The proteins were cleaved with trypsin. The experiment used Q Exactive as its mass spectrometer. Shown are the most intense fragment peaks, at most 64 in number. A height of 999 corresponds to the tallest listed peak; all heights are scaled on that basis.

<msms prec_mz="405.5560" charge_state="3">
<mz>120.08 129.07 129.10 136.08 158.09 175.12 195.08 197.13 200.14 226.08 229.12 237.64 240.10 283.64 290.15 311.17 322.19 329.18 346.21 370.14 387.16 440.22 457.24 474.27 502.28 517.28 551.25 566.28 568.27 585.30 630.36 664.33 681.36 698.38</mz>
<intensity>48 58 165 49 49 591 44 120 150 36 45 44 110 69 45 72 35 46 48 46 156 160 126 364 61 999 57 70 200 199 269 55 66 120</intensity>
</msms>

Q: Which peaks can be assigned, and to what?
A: 175.12 = y_1 +R, 290.15 = y_2 +D, 517.28 = y_4 +IN, 630.36 = y_5 +L, 200.14 = b_2 +KA, 329.18 = b_3 +E, 457.24 = b_4 +Q, 229.12 = b_4 2+, 585.30 = b_5 +Q, 698.38 = b_6 +L, 158.09 = y_1-NH3, 387.16 = y_3-NH3, 311.17 = b_3-H2O, 440.22 = b_4-NH3, 568.27 = b_5-NH3, 681.36 = b_6-NH3

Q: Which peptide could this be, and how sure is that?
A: KAEQQLINDR
Probability correct: 0.99

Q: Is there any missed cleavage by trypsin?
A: No cut occurred after K1, so the count is 1.

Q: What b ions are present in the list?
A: b2, b3, b4, b5 and b6.